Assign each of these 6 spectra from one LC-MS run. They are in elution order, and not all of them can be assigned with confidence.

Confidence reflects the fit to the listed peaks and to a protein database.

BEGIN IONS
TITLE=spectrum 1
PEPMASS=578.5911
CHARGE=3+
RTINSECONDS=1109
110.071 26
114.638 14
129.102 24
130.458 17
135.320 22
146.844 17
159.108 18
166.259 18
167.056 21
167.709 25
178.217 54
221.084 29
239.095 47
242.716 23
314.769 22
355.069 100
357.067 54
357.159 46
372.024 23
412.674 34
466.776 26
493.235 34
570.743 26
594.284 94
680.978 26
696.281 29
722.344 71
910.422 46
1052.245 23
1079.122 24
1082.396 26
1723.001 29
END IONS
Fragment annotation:
mz,ion
493.235,y5
594.284,y6 +T
722.344,y7 +Q
910.422,y9 +ST
696.281,b7
412.674,b8(2+) +Q
570.743,b11(2+) +STQ
110.071,imm(H)
Potential peptides:
1. HGHSGYGQSTQTGSRSS: 0.90
Explained intensity: 33%; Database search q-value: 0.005; Protein: Filaggrin-2 (FLG2, Q5D862); Location: 2307-2323

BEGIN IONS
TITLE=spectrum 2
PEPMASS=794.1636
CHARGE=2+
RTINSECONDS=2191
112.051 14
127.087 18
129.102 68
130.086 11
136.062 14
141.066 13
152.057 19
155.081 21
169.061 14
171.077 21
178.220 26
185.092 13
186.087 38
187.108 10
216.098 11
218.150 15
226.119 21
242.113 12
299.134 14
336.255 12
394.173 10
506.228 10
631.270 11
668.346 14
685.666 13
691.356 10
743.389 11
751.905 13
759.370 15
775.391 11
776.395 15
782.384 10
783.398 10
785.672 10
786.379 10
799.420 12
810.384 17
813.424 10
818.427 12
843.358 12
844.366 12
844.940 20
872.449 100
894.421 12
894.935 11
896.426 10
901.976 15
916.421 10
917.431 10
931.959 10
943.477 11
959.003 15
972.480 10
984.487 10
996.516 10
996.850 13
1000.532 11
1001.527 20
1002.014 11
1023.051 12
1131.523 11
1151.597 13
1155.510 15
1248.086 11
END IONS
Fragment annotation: none made
Potential peptides: unidentified

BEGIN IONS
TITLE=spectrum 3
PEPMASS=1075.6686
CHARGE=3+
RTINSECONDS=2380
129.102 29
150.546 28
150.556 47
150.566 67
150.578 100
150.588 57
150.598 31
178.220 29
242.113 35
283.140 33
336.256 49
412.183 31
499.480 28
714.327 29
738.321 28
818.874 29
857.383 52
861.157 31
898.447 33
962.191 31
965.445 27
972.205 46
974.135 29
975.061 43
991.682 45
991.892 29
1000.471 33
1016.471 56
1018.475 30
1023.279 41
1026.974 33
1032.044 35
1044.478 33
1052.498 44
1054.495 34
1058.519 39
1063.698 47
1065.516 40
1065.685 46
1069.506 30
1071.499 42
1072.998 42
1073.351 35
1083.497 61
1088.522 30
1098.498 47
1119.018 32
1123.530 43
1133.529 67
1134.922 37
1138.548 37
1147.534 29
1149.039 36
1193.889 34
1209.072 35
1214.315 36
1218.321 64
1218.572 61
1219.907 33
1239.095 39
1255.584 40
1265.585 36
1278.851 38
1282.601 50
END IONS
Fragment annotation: none made
Potential peptides: not identified

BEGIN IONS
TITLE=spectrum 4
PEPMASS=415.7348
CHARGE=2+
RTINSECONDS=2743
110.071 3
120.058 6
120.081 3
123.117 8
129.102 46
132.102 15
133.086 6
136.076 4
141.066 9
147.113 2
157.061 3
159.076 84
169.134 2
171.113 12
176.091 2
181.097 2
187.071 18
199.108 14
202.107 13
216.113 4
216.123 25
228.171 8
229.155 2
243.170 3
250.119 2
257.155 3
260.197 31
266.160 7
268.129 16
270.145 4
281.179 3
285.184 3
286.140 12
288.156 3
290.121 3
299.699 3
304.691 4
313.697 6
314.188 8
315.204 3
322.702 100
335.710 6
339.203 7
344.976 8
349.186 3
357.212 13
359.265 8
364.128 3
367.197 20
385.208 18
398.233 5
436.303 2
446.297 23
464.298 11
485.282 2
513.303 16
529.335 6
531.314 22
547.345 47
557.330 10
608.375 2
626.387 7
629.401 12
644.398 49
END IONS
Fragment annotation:
mz,ion
132.102,y1 +I
260.197,y2 +K
359.265,y3 +V
446.297,y4 +S
547.345,y5 +T
644.398,y6 +P
322.702,y6(2+)
187.071,b2 +DA
243.170,y2-NH3
529.335,y5-H2O
626.387,y6-H2O
313.697,y6-H2O(2+)
314.188,y6-NH3(2+)
159.076,a2
171.113,internal-PT-CO
181.097,internal-PT-H2O
199.108,internal-PT
228.171,internal-VK
268.129,internal-PTS-H2O
270.145,internal-APT
286.140,internal-PTS
288.156,internal-TSV
315.204,internal-SVK
385.208,internal-PTSV
513.303,internal-PTSVK
Potential peptides:
1. DAPTSVKI: 0.95
Explained intensity: 64%; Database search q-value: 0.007; Protein: Receptor-binding cancer antigen expressed on SiSo cells (EBAG9, O00559); Location: 66-73

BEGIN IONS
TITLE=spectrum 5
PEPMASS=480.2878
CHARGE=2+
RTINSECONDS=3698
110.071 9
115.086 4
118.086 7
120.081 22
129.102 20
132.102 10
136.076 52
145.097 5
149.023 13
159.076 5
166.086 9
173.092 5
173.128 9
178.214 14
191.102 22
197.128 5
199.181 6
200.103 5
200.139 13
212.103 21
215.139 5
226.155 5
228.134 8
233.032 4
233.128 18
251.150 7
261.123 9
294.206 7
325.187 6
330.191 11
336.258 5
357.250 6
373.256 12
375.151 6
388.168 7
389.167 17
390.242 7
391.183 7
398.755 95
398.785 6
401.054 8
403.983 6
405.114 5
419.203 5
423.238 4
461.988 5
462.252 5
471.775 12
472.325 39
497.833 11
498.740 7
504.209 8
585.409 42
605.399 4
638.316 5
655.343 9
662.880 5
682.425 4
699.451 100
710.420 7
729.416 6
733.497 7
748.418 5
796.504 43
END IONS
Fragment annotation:
mz,ion
118.086,y1 +V
373.256,y3 +RV
472.325,y4 +V
585.409,y5 +I
699.451,y6 +N
796.504,y7 +P
398.755,y7(2+)
261.123,b2 +YP
682.425,y6-NH3
390.242,y7-NH3(2+)
233.128,a2
471.775,p-NH3(2+)
200.139,internal-NI-CO
212.103,internal-PN
228.134,internal-NI
325.187,internal-PNI
136.076,imm(Y)
Potential peptides:
1. YPNIVRVV: 0.98
Explained intensity: 57%; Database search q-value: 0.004; Protein: Pyruvate kinase PKLR (PKLR, P30613); Location: 204-211

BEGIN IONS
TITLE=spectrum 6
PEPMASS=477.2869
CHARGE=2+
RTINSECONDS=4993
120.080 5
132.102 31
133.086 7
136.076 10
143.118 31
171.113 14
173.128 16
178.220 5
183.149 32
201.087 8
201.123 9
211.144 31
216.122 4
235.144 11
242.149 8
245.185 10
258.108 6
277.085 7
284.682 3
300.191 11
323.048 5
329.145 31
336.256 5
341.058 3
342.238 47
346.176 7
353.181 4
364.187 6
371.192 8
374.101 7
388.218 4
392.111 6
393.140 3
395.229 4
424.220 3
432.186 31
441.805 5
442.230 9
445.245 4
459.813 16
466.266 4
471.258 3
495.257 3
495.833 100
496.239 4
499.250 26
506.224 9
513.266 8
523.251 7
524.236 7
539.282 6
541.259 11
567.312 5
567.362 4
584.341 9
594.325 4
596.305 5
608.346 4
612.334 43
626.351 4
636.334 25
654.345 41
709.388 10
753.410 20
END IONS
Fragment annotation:
mz,ion
132.102,y1 +L
245.185,y2 +L
342.238,y3 +P
171.113,b2 +AV
242.149,b3 +A
371.192,b4 +E
499.250,b5 +Q
612.334,b6 +I
709.388,b7 +P
353.181,b4-H2O
594.325,b6-H2O
143.118,a2
471.258,a5
584.341,a6
329.145,internal-AEQ
442.230,internal-AEQI
Potential peptides:
1. AVAEQIPLL: 0.98
Explained intensity: 35%; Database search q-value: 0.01; Protein: Talin-1 (TLN1, Q9Y490); Location: 958-966

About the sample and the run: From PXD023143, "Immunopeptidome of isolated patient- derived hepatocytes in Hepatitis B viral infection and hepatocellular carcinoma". organism=Homo sapiens. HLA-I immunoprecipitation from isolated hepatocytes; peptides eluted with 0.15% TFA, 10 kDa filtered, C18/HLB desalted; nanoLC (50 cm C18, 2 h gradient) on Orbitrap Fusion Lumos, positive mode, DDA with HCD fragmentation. Sample details: extract: HLA-I bound peptides (immunoprecipitation). The peptides were not produced by a protease digestion step. Measured on Orbitrap Fusion Lumos (HCD).